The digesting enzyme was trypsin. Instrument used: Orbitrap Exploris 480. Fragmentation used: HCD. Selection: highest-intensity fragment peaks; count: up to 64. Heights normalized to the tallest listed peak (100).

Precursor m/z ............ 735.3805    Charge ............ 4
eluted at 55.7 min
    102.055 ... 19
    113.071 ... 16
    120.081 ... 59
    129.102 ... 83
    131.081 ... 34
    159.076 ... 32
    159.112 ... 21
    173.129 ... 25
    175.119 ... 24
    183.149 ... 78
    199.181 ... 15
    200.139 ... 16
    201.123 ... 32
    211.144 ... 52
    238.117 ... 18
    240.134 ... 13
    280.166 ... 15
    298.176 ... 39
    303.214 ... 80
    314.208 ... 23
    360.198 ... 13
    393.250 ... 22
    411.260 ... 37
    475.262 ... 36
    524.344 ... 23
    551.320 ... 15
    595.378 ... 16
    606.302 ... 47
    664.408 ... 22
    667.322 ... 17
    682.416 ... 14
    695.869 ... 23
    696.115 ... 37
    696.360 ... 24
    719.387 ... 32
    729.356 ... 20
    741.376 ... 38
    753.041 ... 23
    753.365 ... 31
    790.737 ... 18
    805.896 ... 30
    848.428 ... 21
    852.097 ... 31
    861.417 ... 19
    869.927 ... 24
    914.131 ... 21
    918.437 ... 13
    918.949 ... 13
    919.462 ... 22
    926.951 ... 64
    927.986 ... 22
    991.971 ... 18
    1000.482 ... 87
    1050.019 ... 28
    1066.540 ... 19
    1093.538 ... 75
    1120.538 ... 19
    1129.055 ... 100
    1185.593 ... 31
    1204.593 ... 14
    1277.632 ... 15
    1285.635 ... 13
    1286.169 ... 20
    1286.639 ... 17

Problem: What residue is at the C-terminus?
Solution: That is arginine (R).

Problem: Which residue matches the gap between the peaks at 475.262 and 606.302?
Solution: Delta = 131.040; match: methionine (M) (residue mass 131.040).

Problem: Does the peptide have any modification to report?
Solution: None.

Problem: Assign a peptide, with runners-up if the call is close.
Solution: {"GTPLSLIASVFNQEGTKEFAELMGDKR": "99%"}

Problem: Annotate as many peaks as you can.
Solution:
- 102.055: immonium E
- 120.081: immonium F
- 131.081: a2
- 159.076: b2
- 173.129: internal LS-CO
- 175.119: y1
- 183.149: internal PL-CO
- 201.123: internal LS
- 211.144: internal PL
- 238.117: b3-H2O
- 280.166: internal PLS-H2O
- 298.176: internal PLS
- 303.214: y2
- 314.208: internal LSL
- 360.198: y6++
- 411.260: internal PLSL
- 475.262: y4
- 524.344: internal PLSLI
- 551.320: b6-H2O
- 595.378: internal PLSLIA
- 606.302: y5
- 664.408: b7-H2O
- 667.322: y17+++
- 682.416: b7
- 719.387: y6
- 729.356: y19+++
- 741.376: y13++
- 753.041: y20+++
- 790.737: y21+++
- 805.896: y14++
- 848.428: y7
- 861.417: y15-NH3++
- 869.927: y15++
- 918.437: y16-NH3++
- 919.462: y8
- 926.951: y16++
- 927.986: b18-H2O++
- 991.971: y17-NH3++
- 1000.482: y17++
- 1050.019: y18++
- 1066.540: y9
- 1093.538: y19++
- 1120.538: y20-NH3++
- 1129.055: y20++
- 1185.593: y21++
- 1285.635: y23++

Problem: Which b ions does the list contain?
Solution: b2 and b7.

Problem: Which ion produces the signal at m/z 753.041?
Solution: That peak, m/z 753.041, is y20+++: the last 20 residues (ASVFNQEGTKEFAELMGDKR), charge 3+.

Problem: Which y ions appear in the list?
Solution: y1, y2, y4, y5, y6, y7, y8, y9, y13, y14, y15, y16, y17, y18, y19, y20, y21 and y23.

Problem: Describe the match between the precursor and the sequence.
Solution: Compared with the calculated m/z (735.3799), the error amounts to +0.8 ppm.